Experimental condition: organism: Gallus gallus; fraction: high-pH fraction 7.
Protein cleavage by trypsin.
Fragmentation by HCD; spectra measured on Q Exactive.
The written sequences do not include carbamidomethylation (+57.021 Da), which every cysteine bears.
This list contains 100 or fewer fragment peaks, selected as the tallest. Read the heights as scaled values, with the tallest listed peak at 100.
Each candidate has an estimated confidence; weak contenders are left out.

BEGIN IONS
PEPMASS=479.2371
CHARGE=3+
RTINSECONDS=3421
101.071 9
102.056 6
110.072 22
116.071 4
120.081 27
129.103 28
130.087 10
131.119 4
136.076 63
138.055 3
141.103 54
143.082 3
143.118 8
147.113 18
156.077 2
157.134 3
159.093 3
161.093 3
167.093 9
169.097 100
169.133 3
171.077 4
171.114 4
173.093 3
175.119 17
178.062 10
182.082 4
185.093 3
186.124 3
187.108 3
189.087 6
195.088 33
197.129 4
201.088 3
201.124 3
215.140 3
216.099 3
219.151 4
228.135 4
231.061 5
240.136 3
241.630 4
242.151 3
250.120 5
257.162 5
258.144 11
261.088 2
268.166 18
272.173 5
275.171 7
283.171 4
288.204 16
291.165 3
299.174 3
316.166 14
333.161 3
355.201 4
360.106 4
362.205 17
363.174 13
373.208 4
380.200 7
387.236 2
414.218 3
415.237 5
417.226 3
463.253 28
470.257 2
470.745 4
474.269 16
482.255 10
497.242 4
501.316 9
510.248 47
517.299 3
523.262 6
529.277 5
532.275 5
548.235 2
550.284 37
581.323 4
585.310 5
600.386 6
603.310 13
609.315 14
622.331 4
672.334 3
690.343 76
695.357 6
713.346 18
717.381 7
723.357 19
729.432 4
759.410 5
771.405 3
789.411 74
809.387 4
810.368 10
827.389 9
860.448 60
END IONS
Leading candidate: GHPAFVNYSTSQK
Reliability: 99%
Formula: C64H94N18O20; Monoisotopic mass: 1434.6892 Da; Error: +0.2 ppm; Specificity: one end was not made by the enzyme; Residues whose order the peaks leave open: G1-H2, P3-A4
Marked peaks: 136.076 (imm Y) | 510.248 (b5) | 550.284 (y5) | 195.088 (b2) | 129.103 (y1-H2O) | 463.253 (y4) | 120.081 (imm F) | 110.072 (imm H) | 723.357 (b7) | 147.113 (y1) | 713.346 (y6) | 362.205 (y3) | 609.315 (b6) | 316.166 (int(PAF)) | 363.174 (b4) | 258.144 (y2-NH3) | 130.087 (y1-NH3) | 810.368 (y7-NH3) | 482.255 (a5) | 167.093 (a2) | 827.389 (y7) | 101.071 (imm Q) | 275.171 (y2) | 529.277 (int(PAFVN)) | 532.275 (y5-H2O) | 415.237 (int(PAFV)) | 257.162 (y2-H2O) | 581.323 (a6) | 809.387 (y7-H2O) | 173.093 (y3-NH3(2+))